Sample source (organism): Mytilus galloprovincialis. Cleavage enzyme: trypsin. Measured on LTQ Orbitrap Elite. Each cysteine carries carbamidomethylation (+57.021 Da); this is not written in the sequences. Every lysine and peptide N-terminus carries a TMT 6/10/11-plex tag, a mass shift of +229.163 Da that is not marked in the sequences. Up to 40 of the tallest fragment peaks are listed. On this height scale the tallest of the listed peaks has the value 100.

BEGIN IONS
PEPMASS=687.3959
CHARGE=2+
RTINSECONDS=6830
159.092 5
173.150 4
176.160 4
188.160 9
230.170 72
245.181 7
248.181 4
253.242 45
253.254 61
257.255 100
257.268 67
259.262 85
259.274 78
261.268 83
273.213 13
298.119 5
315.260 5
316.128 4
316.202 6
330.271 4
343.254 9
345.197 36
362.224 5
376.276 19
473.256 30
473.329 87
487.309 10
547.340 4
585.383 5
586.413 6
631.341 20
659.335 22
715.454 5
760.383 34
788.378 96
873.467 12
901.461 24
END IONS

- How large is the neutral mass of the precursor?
  The neutral mass is 1372.777 Da, from (m/z − 1.00728) × 2.

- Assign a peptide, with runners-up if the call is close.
  DQWEIPK
Reliability: 99%

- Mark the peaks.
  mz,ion
788.378,b4
473.329,y2
230.170,tag ion
345.197,b1
760.383,a4
473.256,b2
901.461,b5
659.335,b3
631.341,a3
376.276,y1
873.467,a5
586.413,y3
715.454,y4
159.092,immonium W

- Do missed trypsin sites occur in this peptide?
  No site was missed.